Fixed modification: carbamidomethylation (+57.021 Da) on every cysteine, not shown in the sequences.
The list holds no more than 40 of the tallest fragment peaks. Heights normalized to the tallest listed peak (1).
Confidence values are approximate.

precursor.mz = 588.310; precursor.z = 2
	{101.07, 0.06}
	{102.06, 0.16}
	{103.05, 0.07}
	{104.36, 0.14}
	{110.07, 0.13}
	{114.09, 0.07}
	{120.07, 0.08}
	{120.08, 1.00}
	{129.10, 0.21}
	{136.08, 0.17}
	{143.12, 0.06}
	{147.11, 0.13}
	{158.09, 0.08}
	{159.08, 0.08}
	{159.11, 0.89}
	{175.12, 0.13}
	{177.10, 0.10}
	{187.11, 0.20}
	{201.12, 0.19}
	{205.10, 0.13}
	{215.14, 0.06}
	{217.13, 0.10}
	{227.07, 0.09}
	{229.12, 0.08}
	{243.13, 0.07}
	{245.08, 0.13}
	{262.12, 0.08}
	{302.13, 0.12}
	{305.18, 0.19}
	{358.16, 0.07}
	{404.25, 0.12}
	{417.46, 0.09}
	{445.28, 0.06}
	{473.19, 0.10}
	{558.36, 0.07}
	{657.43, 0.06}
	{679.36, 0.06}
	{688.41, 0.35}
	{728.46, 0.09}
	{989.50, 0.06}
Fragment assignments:
147.11 y1 +K
305.18 y3 +TG
404.25 y4 +V
187.11 b2 +SV
302.13 b3 +D
129.10 y1-H2O
159.11 a2
358.16 DIE internal
473.19 DIED internal
102.06 imm. E
Call: SVDIEDIVTGK - firm
PTMs: none
Molecular formula: C50H86N12O20
Calculated mass: 1174.6081 Da
Explained intensity: 36%
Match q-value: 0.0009
Source protein: Molybdopterin-binding domain of aldehyde dehydrogenase protein (L490_0461, A0ABR4R7Q4)
Residues: 231-241
Taxon: Bordetella bronchiseptica
Neutral mass: 1174.605 Da

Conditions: The sample was prepared from Bordetella bronchiseptica. Digestion protease: trypsin. Acquired on Q Exactive.